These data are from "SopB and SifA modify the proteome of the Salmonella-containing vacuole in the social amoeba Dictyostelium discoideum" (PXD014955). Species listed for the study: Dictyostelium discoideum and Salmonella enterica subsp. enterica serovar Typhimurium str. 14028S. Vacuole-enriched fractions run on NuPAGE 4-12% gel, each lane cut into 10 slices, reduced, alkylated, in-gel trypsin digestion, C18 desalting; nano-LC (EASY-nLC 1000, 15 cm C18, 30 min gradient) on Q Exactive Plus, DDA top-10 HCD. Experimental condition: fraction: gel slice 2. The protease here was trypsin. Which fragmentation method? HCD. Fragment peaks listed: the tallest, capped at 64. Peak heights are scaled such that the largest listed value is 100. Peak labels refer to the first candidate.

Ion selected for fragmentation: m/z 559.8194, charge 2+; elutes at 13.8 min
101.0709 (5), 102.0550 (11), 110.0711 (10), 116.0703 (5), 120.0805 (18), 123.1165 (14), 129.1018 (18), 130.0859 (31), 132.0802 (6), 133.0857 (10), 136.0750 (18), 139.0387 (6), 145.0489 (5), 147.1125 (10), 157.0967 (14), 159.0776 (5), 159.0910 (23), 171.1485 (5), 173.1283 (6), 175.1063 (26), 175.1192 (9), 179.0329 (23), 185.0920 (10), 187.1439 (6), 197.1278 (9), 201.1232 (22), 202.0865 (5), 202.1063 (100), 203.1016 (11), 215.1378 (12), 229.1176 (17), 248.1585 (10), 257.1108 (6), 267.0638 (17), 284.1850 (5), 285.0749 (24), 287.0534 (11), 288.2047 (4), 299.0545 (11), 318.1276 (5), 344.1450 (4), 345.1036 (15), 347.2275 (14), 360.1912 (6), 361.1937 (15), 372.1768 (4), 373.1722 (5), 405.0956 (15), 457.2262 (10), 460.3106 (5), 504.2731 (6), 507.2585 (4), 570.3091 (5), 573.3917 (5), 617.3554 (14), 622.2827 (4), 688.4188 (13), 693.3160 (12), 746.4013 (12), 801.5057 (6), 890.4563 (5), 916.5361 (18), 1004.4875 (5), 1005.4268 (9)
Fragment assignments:
y1	147.1125
y2	248.1585
y3	347.2275
y4	460.3106
y5	573.3917
y6	688.4188
y7	801.5057
y8	916.5361
b2	203.1016
b3	318.1276
y1-H2O	129.1018
y1-NH3	130.0859
b2-H2O	185.0920
a2	175.1063
DLD internal	344.1450
DLDL internal	457.2262
Ranking:
* TTDLDLIVTK (confident)
Calculated mass: 1117.6231 Da
Mass error: +1.1 ppm
Bond coverage: 8 of 9
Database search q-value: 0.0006
Source protein: Nck-associated protein 1 homolog (napA, Q869Q3)
Protein positions: 917-926
Organism: Dictyostelium discoideum
Order not fixed by the main ion series: none